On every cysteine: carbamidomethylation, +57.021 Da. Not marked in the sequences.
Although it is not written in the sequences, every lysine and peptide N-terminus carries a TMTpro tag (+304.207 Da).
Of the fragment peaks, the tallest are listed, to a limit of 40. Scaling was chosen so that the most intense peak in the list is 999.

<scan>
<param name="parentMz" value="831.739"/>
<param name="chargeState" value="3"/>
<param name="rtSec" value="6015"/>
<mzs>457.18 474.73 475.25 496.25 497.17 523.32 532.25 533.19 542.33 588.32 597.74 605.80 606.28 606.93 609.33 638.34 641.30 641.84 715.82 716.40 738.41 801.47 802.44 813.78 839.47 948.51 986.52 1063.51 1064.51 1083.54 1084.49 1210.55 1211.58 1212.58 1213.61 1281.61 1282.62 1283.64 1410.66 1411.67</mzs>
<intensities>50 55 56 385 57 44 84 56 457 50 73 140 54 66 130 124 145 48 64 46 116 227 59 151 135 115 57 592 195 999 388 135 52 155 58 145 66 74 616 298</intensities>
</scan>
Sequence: FADYFDFAEPFTELPSHR - very high
Mods: only the fixed ones
Chemical formula: C112[13C]7H162N24[15N]2O33
Theoretical neutral mass: 2492.1973 Da
Matched intensity: 92%
Bond coverage: 13 of 17
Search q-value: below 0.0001
Measured neutral mass: 2492.195 Da
Fragment ions: 474.73: b5^2 | 496.25: y4 | 497.17: y4 isotope | 523.32: b2 | 532.25: b6^2 | 542.33: y9^2 | 597.74: y10-H2O^2 | 605.80: b7^2 | 609.33: y5 | 638.34: b3 | 641.30: b8^2 | 715.82: y12^2 | 738.41: y6 | 801.47: b4 | 802.44: b4 isotope | 839.47: y7 | 948.51: b5 | 986.52: y8 | 1063.51: b6 | 1064.51: b6 isotope | 1083.54: y9 | 1084.49: y9 isotope | 1210.55: b7 | 1211.58: b7 isotope | 1212.58: y10 | 1213.61: y10 isotope | 1281.61: b8 | 1282.62: b8 isotope | 1283.64: y11 | 1410.66: b9 | 1411.67: b9 isotope

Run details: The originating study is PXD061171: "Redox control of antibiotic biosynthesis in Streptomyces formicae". This sample is of Streptomyces formicae origin. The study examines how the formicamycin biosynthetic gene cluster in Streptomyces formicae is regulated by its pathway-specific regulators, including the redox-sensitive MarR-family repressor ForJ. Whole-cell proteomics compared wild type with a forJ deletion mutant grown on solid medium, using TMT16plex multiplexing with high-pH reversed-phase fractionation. Proteins were digested with trypsin. Instrument: Orbitrap Eclipse, CID. Fragment masses are of low resolution, good to about 0.5 m/z.